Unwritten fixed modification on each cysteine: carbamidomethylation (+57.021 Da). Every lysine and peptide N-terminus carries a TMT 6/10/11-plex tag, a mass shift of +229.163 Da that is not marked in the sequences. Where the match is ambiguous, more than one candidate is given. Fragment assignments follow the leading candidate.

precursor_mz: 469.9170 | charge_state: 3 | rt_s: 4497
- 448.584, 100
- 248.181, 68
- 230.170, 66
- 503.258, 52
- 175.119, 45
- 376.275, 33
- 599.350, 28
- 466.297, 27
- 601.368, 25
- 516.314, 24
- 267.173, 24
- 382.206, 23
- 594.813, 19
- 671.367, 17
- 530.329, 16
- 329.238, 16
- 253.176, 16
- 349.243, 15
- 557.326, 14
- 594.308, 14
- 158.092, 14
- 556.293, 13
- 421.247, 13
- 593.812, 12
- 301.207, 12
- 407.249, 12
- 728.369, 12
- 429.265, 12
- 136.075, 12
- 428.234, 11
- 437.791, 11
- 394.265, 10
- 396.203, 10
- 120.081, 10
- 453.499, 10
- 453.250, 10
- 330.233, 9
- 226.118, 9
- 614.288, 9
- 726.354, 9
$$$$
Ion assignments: 175.119 y1, 503.258 y5, 728.369 y7, 267.173 b2^2+, 453.250 b5^2+, 158.092 y1-NH3, 614.288 y6-NH3, 516.314 b2-NH3, 349.243 a1, 448.584 precursor-CH4SO^3+, 120.081 immonium F, 230.170 whole tag
Best match: FRM(ox)PQPSSGR
Conf.: 0.90
Mods: oxidation on M3; Mass error: +0.0 ppm; Explained intensity: 44%; Bond coverage: 4 of 9; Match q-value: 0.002; Protein match: NADH dehydrogenase [ubiquinone] flavoprotein 3, mitochondrial (NDUFV3, P56181); Organism: Homo sapiens; Residues the ladder does not order: F1-R2, P4-Q5, P6-G9
Another precursor seems to contribute: AQQNHALLER, 3+, precursor 470.26. Ions: 429.265 b2, 530.329 y4, 557.326 b3, 601.368 y5, 671.367 b4

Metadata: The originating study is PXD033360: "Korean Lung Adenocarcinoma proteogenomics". Species of origin: Homo sapiens. The sample: material: lung tissue; clinical group: never-smoker lung adenocarcinoma without EGFR or ALK alteration; extract: tryptic peptides, high-pH reversed-phase fraction, global proteome; fraction: 2. Enzyme used for proteolysis: trypsin. Spectra were acquired by HCD fragmentation; the instrument was Q Exactive.